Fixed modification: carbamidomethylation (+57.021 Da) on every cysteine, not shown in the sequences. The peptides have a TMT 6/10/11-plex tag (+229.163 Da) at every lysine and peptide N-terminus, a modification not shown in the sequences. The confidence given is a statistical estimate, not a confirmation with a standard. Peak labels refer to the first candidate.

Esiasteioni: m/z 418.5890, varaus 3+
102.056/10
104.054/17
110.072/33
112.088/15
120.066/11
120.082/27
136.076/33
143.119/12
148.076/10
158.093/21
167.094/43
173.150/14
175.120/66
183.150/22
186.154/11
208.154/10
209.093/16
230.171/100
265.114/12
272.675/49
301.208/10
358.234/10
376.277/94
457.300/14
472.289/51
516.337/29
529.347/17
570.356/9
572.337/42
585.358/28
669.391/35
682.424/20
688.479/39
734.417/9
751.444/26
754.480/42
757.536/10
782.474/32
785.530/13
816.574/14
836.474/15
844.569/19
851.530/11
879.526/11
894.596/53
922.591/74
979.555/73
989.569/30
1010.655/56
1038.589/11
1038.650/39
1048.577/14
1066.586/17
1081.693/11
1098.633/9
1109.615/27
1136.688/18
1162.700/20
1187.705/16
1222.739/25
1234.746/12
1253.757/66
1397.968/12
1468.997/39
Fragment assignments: y1 +R 175.12, y4 +PLS 472.29, y6 +PL 682.42, b3 +RGE 572.34, b4 +P 669.39, b5 +L 782.47, b6 +P 879.53, y1-NH3 158.09, a5 754.48, a6 851.53, precursor 1253.76, E immonium 102.06, R-NH3 immonium 112.09, whole tag 230.17
Top hit: RGEPLPLSR (prob. 98%)
Modified residues: only the fixed ones | Mass error: -0.2 ppm | Bond coverage: 5 of 8 | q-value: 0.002 | Organism: Cupriavidus necator

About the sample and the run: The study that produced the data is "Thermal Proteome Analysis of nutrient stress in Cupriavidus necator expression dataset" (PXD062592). Organism of origin: Cupriavidus necator H16. The sample: strain: H16; material: cells. The proteins underwent trypsin digestion. The experiment used Q Exactive as its mass spectrometer. Peaks come from MaxQuant's processed lists, in which most multiply charged fragments are given as 1+.